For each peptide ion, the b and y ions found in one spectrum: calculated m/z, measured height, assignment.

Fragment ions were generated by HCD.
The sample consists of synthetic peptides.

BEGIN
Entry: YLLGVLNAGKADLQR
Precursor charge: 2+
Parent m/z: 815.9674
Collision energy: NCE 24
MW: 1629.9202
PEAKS
peak_mz 277.1547 | RelativeIntensity 25 | label b2 / peak_mz 416.2616 | RelativeIntensity 25 | label y3 / peak_mz 546.3286 | RelativeIntensity 25 | label b5 / peak_mz 621.3517 | RelativeIntensity 50 | label y12^2 / peak_mz 677.8937 | RelativeIntensity 100 | label y13^2 / peak_mz 787.4421 | RelativeIntensity 50 | label y7 /
peak_mz 972.5221 | RelativeIntensity 50 | label y9 / peak_mz 1085.6062 | RelativeIntensity 75 | label y10
END

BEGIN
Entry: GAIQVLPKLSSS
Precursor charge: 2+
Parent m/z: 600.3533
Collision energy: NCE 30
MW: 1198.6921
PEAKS
peak_mz 106.0499 | RelativeIntensity 7 | label y1 / peak_mz 129.0659 | RelativeIntensity 2 | label b2 / peak_mz 193.0819 | RelativeIntensity 11 | label y2 / peak_mz 242.1499 | RelativeIntensity 47 | label b3 / peak_mz 280.1139 | RelativeIntensity 1 | label y3 / peak_mz 309.6765 | RelativeIntensity 4 | label y6^2 /
peak_mz 366.2185 | RelativeIntensity 2 | label y7^2 / peak_mz 370.2085 | RelativeIntensity 15 | label b4 / peak_mz 393.1980 | RelativeIntensity 2 | label y4 / peak_mz 469.2769 | RelativeIntensity 21 | label b5 / peak_mz 479.7820 | RelativeIntensity 3 | label y9^2 / peak_mz 521.2930 | RelativeIntensity 7 | label y5 /
peak_mz 536.3240 | RelativeIntensity 1 | label y10^2 / peak_mz 582.3610 | RelativeIntensity 9 | label b6 / peak_mz 618.3457 | RelativeIntensity 100 | label y6 / peak_mz 731.4298 | RelativeIntensity 55 | label y7 / peak_mz 830.4982 | RelativeIntensity 37 | label y8 / peak_mz 920.5928 | RelativeIntensity 3 | label b9 /
peak_mz 958.5568 | RelativeIntensity 11 | label y9 / peak_mz 1007.6248 | RelativeIntensity 2 | label b10
END

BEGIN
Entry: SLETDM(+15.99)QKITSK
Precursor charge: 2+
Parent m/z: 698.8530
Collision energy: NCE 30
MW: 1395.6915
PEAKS
peak_mz 147.1128 | RelativeIntensity 27 | label y1 / peak_mz 201.1234 | RelativeIntensity 93 | label b2 / peak_mz 234.1448 | RelativeIntensity 47 | label y2 / peak_mz 330.1660 | RelativeIntensity 29 | label b3 / peak_mz 335.1925 | RelativeIntensity 77 | label y3 / peak_mz 426.2364 | RelativeIntensity 9 | label y7^2 /
peak_mz 431.2137 | RelativeIntensity 9 | label b4 / peak_mz 448.2766 | RelativeIntensity 28 | label y4 / peak_mz 483.7499 | RelativeIntensity 3 | label y8^2 / peak_mz 534.2737 | RelativeIntensity 66 | label y9^2 / peak_mz 546.2406 | RelativeIntensity 9 | label b5 / peak_mz 576.3715 | RelativeIntensity 14 | label y5 /
peak_mz 598.7950 | RelativeIntensity 100 | label y10^2 / peak_mz 655.3370 | RelativeIntensity 25 | label y11^2 / peak_mz 704.4301 | RelativeIntensity 15 | label y6 / peak_mz 821.3345 | RelativeIntensity 3 | label b7 / peak_mz 851.4655 | RelativeIntensity 27 | label y7 / peak_mz 949.4295 | RelativeIntensity 10 | label b8 /
peak_mz 966.4924 | RelativeIntensity 37 | label y8 / peak_mz 1062.5135 | RelativeIntensity 29 | label b9 / peak_mz 1067.5402 | RelativeIntensity 53 | label y9 / peak_mz 1163.5613 | RelativeIntensity 16 | label b10 / peak_mz 1196.5828 | RelativeIntensity 43 | label y10
END

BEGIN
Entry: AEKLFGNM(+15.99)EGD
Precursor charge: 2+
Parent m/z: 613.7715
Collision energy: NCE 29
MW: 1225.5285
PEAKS
peak_mz 134.0448 | RelativeIntensity 42 | label y1 / peak_mz 191.0663 | RelativeIntensity 60 | label y2 / peak_mz 201.0870 | RelativeIntensity 42 | label b2 / peak_mz 320.1089 | RelativeIntensity 14 | label y3 / peak_mz 329.1819 | RelativeIntensity 25 | label b3 / peak_mz 442.2660 | RelativeIntensity 100 | label b4 /
peak_mz 454.2207 | RelativeIntensity 20 | label b8^2 / peak_mz 467.1442 | RelativeIntensity 31 | label y4 / peak_mz 518.7421 | RelativeIntensity 9 | label b9^2 / peak_mz 581.1872 | RelativeIntensity 12 | label y5 / peak_mz 589.3344 | RelativeIntensity 93 | label b5 / peak_mz 638.2086 | RelativeIntensity 44 | label y6 /
peak_mz 646.3559 | RelativeIntensity 13 | label b6 / peak_mz 760.3988 | RelativeIntensity 23 | label b7 / peak_mz 785.2770 | RelativeIntensity 32 | label y7 / peak_mz 898.3611 | RelativeIntensity 12 | label y8 / peak_mz 907.4342 | RelativeIntensity 13 | label b8 / peak_mz 1026.4561 | RelativeIntensity 28 | label y9 /
peak_mz 1036.4768 | RelativeIntensity 16 | label b9
END

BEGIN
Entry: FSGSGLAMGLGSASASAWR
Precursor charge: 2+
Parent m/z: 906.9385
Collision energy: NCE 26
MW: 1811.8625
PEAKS
peak_mz 175.1190 | RelativeIntensity 8 | label y1 / peak_mz 235.1077 | RelativeIntensity 3 | label b2 / peak_mz 361.1983 | RelativeIntensity 8 | label y2 / peak_mz 379.1612 | RelativeIntensity 5 | label b4 / peak_mz 432.2354 | RelativeIntensity 6 | label y3 / peak_mz 436.1827 | RelativeIntensity 3 | label b5 /
peak_mz 519.2674 | RelativeIntensity 14 | label y4 / peak_mz 549.2667 | RelativeIntensity 15 | label b6 / peak_mz 590.3045 | RelativeIntensity 9 | label y5 / peak_mz 620.3038 | RelativeIntensity 18 | label b7 / peak_mz 677.3365 | RelativeIntensity 18 | label y6 / peak_mz 689.3508 | RelativeIntensity 2 | label y14^2 /
peak_mz 717.8616 | RelativeIntensity 2 | label y15^2 / peak_mz 748.3737 | RelativeIntensity 17 | label y7 / peak_mz 751.3444 | RelativeIntensity 18 | label b8 / peak_mz 761.3776 | RelativeIntensity 2 | label y16^2 / peak_mz 789.8883 | RelativeIntensity 11 | label y17^2 / peak_mz 808.3658 | RelativeIntensity 8 | label b9 /
peak_mz 833.4043 | RelativeIntensity 5 | label y18^2 / peak_mz 835.4057 | RelativeIntensity 25 | label y8 / peak_mz 892.4272 | RelativeIntensity 100 | label y9 / peak_mz 921.4499 | RelativeIntensity 18 | label b10 / peak_mz 978.4713 | RelativeIntensity 6 | label b11 / peak_mz 1005.5112 | RelativeIntensity 22 | label y10 /
peak_mz 1062.5327 | RelativeIntensity 98 | label y11 / peak_mz 1065.5034 | RelativeIntensity 3 | label b12 / peak_mz 1136.5405 | RelativeIntensity 3 | label b13 / peak_mz 1193.5731 | RelativeIntensity 62 | label y12 / peak_mz 1264.6102 | RelativeIntensity 52 | label y13 / peak_mz 1377.6943 | RelativeIntensity 6 | label y14 /
peak_mz 1434.7158 | RelativeIntensity 8 | label y15
END

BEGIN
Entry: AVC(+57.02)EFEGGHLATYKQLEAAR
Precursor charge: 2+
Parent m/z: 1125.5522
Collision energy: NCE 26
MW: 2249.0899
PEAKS
peak_mz 175.1190 | RelativeIntensity 26 | label y1 / peak_mz 246.1561 | RelativeIntensity 11 | label y2 / peak_mz 317.1932 | RelativeIntensity 39 | label y3 / peak_mz 331.1435 | RelativeIntensity 7 | label b3 / peak_mz 446.2358 | RelativeIntensity 16 | label y4 / peak_mz 460.1860 | RelativeIntensity 23 | label b4 /
peak_mz 559.3198 | RelativeIntensity 20 | label y5 / peak_mz 607.2545 | RelativeIntensity 14 | label b5 / peak_mz 687.3784 | RelativeIntensity 33 | label y6 / peak_mz 700.8859 | RelativeIntensity 11 | label y12^2 / peak_mz 729.3966 | RelativeIntensity 9 | label y13^2 / peak_mz 736.2971 | RelativeIntensity 13 | label b6 /
peak_mz 757.9073 | RelativeIntensity 50 | label y14^2 / peak_mz 793.3185 | RelativeIntensity 6 | label b7 / peak_mz 815.4734 | RelativeIntensity 30 | label y7 / peak_mz 822.4286 | RelativeIntensity 17 | label y15^2 / peak_mz 895.9628 | RelativeIntensity 37 | label y16^2 / peak_mz 960.4841 | RelativeIntensity 16 | label y17^2 /
peak_mz 978.5367 | RelativeIntensity 27 | label y8 / peak_mz 987.3989 | RelativeIntensity 49 | label b9 / peak_mz 1040.4995 | RelativeIntensity 60 | label y18^2 / peak_mz 1079.5844 | RelativeIntensity 61 | label y9 / peak_mz 1100.4829 | RelativeIntensity 53 | label b10 / peak_mz 1150.6215 | RelativeIntensity 100 | label y10 /
peak_mz 1171.5200 | RelativeIntensity 46 | label b11 / peak_mz 1263.7056 | RelativeIntensity 49 | label y11 / peak_mz 1272.5677 | RelativeIntensity 10 | label b12 / peak_mz 1400.7645 | RelativeIntensity 27 | label y12 / peak_mz 1435.6311 | RelativeIntensity 9 | label b13 / peak_mz 1457.7859 | RelativeIntensity 13 | label y13 /
peak_mz 1514.8074 | RelativeIntensity 51 | label y14 / peak_mz 1563.7261 | RelativeIntensity 19 | label b14 / peak_mz 1643.8500 | RelativeIntensity 14 | label y15 / peak_mz 1933.9113 | RelativeIntensity 13 | label b17
END

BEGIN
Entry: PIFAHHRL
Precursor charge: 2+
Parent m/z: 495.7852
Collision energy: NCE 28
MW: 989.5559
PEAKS
peak_mz 132.1019 | RelativeIntensity 9 | label y1 / peak_mz 211.1441 | RelativeIntensity 35 | label b2 / peak_mz 281.6641 | RelativeIntensity 7 | label y4^2 / peak_mz 288.2030 | RelativeIntensity 7 | label y2 / peak_mz 317.1826 | RelativeIntensity 4 | label y5^2 / peak_mz 358.2125 | RelativeIntensity 11 | label b3 /
peak_mz 390.7168 | RelativeIntensity 46 | label y6^2 / peak_mz 425.2619 | RelativeIntensity 21 | label y3 / peak_mz 429.2496 | RelativeIntensity 8 | label b4 / peak_mz 430.2379 | RelativeIntensity 10 | label b7^2 / peak_mz 447.2589 | RelativeIntensity 21 | label y7^2 / peak_mz 562.3209 | RelativeIntensity 29 | label y4 /
peak_mz 566.3085 | RelativeIntensity 6 | label b5 / peak_mz 633.3580 | RelativeIntensity 30 | label y5 / peak_mz 703.3674 | RelativeIntensity 3 | label b6 / peak_mz 780.4264 | RelativeIntensity 100 | label y6 / peak_mz 893.5104 | RelativeIntensity 15 | label y7
END

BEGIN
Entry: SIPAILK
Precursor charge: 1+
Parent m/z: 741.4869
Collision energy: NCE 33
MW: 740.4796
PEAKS
peak_mz 147.1128 | RelativeIntensity 10 | label y1 / peak_mz 201.1234 | RelativeIntensity 6 | label b2 / peak_mz 260.1969 | RelativeIntensity 23 | label y2 / peak_mz 298.1761 | RelativeIntensity 6 | label b3 / peak_mz 369.2133 | RelativeIntensity 23 | label b4 / peak_mz 373.2809 | RelativeIntensity 16 | label y3 /
peak_mz 444.3181 | RelativeIntensity 4 | label y4 / peak_mz 482.2973 | RelativeIntensity 12 | label b5 / peak_mz 541.3708 | RelativeIntensity 100 | label y5 / peak_mz 595.3813 | RelativeIntensity 2 | label b6
END

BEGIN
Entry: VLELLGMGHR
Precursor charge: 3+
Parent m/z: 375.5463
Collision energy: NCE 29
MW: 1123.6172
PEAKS
peak_mz 175.1190 | RelativeIntensity 22 | label y1 / peak_mz 213.1598 | RelativeIntensity 15 | label b2 / peak_mz 279.1343 | RelativeIntensity 10 | label y5^2 / peak_mz 312.1779 | RelativeIntensity 6 | label y2 / peak_mz 335.6763 | RelativeIntensity 12 | label y6^2 / peak_mz 342.2024 | RelativeIntensity 3 | label b3 /
peak_mz 369.1993 | RelativeIntensity 35 | label y3 / peak_mz 392.2184 | RelativeIntensity 2 | label y7^2 / peak_mz 500.2398 | RelativeIntensity 17 | label y4 / peak_mz 557.2613 | RelativeIntensity 100 | label y5 / peak_mz 670.3453 | RelativeIntensity 64 | label y6 / peak_mz 783.4294 | RelativeIntensity 21 | label y7 /
peak_mz 912.4720 | RelativeIntensity 7 | label y8
END

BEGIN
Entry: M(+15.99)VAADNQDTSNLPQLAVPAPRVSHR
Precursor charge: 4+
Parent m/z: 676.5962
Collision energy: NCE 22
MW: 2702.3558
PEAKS
peak_mz 247.1111 | RelativeIntensity 3 | label b2 / peak_mz 318.1482 | RelativeIntensity 3 | label b3 / peak_mz 460.2647 | RelativeIntensity 2 | label y8^2 / peak_mz 476.6125 | RelativeIntensity 37 | label y13^3 / peak_mz 509.7989 | RelativeIntensity 3 | label y9^2 / peak_mz 514.3072 | RelativeIntensity 3 | label y14^3 /
peak_mz 545.3174 | RelativeIntensity 8 | label y10^2 / peak_mz 601.8594 | RelativeIntensity 6 | label y11^2 / peak_mz 665.8887 | RelativeIntensity 4 | label y12^2 / peak_mz 714.4152 | RelativeIntensity 100 | label y13^2 / peak_mz 770.9572 | RelativeIntensity 4 | label y14^2 / peak_mz 827.9786 | RelativeIntensity 4 | label y15^2 /
peak_mz 861.3407 | RelativeIntensity 2 | label b8 / peak_mz 871.4946 | RelativeIntensity 3 | label y16^2 / peak_mz 922.0185 | RelativeIntensity 2 | label y17^2 / peak_mz 962.3884 | RelativeIntensity 1 | label b9 / peak_mz 979.5320 | RelativeIntensity 2 | label y18^2 / peak_mz 1163.4634 | RelativeIntensity 7 | label b11 /
peak_mz 1276.5474 | RelativeIntensity 7 | label b12
END

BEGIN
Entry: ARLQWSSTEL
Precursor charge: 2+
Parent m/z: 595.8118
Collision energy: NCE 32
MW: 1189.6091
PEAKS
peak_mz 132.1019 | RelativeIntensity 59 | label y1 / peak_mz 228.1455 | RelativeIntensity 12 | label b2 / peak_mz 261.1445 | RelativeIntensity 11 | label y2 / peak_mz 328.1874 | RelativeIntensity 10 | label b5^2 / peak_mz 341.2296 | RelativeIntensity 8 | label b3 / peak_mz 362.1922 | RelativeIntensity 6 | label y3 /
peak_mz 371.7034 | RelativeIntensity 20 | label b6^2 / peak_mz 469.2881 | RelativeIntensity 67 | label b4 / peak_mz 655.3674 | RelativeIntensity 63 | label b5 / peak_mz 722.3356 | RelativeIntensity 2 | label y6 / peak_mz 742.3995 | RelativeIntensity 73 | label b6 / peak_mz 829.4315 | RelativeIntensity 55 | label b7 /
peak_mz 930.4792 | RelativeIntensity 67 | label b8 / peak_mz 1059.5217 | RelativeIntensity 100 | label b9
END

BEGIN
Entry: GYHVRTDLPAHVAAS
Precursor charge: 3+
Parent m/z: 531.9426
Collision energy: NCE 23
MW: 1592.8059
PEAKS
peak_mz 177.0870 | RelativeIntensity 20 | label y2 / peak_mz 358.1510 | RelativeIntensity 20 | label b3 / peak_mz 415.2012 | RelativeIntensity 40 | label b7^2 / peak_mz 471.7432 | RelativeIntensity 60 | label b8^2 / peak_mz 520.2696 | RelativeIntensity 40 | label b9^2 / peak_mz 618.8384 | RelativeIntensity 40 | label y12^2 /
peak_mz 624.3176 | RelativeIntensity 100 | label b11^2 / peak_mz 652.3413 | RelativeIntensity 20 | label y7 / peak_mz 673.8518 | RelativeIntensity 40 | label b12^2 / peak_mz 687.3679 | RelativeIntensity 40 | label y13^2 / peak_mz 709.3704 | RelativeIntensity 40 | label b13^2 / peak_mz 744.8890 | RelativeIntensity 20 | label b14^2
END

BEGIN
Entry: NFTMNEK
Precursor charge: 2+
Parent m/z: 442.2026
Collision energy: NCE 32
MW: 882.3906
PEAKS
peak_mz 147.1128 | RelativeIntensity 19 | label y1 / peak_mz 262.1186 | RelativeIntensity 11 | label b2 / peak_mz 276.1554 | RelativeIntensity 16 | label y2 / peak_mz 311.6469 | RelativeIntensity 3 | label y5^2 / peak_mz 363.1663 | RelativeIntensity 2 | label b3 / peak_mz 385.1811 | RelativeIntensity 2 | label y6^2 /
peak_mz 390.1983 | RelativeIntensity 42 | label y3 / peak_mz 494.2068 | RelativeIntensity 1 | label b4 / peak_mz 521.2388 | RelativeIntensity 63 | label y4 / peak_mz 622.2865 | RelativeIntensity 100 | label y5 / peak_mz 769.3549 | RelativeIntensity 14 | label y6
END

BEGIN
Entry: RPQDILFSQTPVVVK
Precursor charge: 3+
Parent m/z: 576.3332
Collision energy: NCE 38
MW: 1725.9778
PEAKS
peak_mz 147.1128 | RelativeIntensity 15 | label y1 / peak_mz 246.1812 | RelativeIntensity 14 | label y2 / peak_mz 249.1270 | RelativeIntensity 2 | label b4^2 / peak_mz 254.1611 | RelativeIntensity 6 | label b2 / peak_mz 271.1891 | RelativeIntensity 5 | label y5^2 / peak_mz 305.6690 | RelativeIntensity 2 | label b5^2 /
peak_mz 345.2496 | RelativeIntensity 15 | label y3 / peak_mz 362.2110 | RelativeIntensity 2 | label b6^2 / peak_mz 382.2197 | RelativeIntensity 4 | label b3 / peak_mz 444.3181 | RelativeIntensity 2 | label y4 / peak_mz 497.2467 | RelativeIntensity 100 | label b4 / peak_mz 541.3708 | RelativeIntensity 39 | label y5 /
peak_mz 610.3307 | RelativeIntensity 72 | label b5 / peak_mz 642.4185 | RelativeIntensity 17 | label y6 / peak_mz 723.4148 | RelativeIntensity 80 | label b6 / peak_mz 741.4092 | RelativeIntensity 2 | label b13^2 / peak_mz 770.4771 | RelativeIntensity 5 | label y7 / peak_mz 857.5091 | RelativeIntensity 15 | label y8 /
peak_mz 870.4832 | RelativeIntensity 16 | label b7 / peak_mz 957.5153 | RelativeIntensity 4 | label b8 / peak_mz 1004.5775 | RelativeIntensity 4 | label y9 / peak_mz 1085.5739 | RelativeIntensity 3 | label b9
END